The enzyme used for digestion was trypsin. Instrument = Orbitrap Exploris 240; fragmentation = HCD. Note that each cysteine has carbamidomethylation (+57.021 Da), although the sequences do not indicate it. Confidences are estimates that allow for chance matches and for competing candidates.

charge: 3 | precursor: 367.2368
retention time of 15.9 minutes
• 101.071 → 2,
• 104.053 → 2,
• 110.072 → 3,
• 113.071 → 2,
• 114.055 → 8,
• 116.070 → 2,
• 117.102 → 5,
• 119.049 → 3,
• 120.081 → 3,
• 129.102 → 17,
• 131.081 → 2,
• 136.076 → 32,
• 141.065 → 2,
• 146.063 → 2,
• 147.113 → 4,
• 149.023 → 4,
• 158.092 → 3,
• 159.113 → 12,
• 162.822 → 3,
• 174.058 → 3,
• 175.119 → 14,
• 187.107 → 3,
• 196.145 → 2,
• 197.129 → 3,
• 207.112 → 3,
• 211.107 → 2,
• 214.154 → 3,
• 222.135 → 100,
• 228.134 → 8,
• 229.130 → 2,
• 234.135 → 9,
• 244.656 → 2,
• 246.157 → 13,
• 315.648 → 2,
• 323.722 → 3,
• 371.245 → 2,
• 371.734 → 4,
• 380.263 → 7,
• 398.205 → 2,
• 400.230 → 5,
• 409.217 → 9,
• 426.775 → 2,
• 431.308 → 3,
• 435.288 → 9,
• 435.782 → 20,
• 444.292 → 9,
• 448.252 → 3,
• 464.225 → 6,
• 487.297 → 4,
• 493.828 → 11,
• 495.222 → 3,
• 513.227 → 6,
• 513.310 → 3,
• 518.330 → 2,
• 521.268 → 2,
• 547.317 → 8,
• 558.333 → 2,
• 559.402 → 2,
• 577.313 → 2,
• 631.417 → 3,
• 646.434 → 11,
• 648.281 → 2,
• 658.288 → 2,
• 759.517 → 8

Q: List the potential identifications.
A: (ac)-AVQISKKRK
Estimated probability: 99%

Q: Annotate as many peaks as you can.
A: immonium Q 101.071, b(1) 114.055, y(1)-H2O 129.102, y(1) 147.113, y(5)^2+ 323.722, y(6)^2+ 380.263, y(3) 431.308, y(7)-H2O^2+ 435.288, y(7)-NH3^2+ 435.782, y(7)^2+ 444.292, y(8)^2+ 493.828, y(4) 559.402, y(5) 646.434, y(6) 759.517

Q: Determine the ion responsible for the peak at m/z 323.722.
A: You are looking at y(5)^2+ at m/z 323.722, which corresponds to the last 5 residues (SKKRK), charge 2+.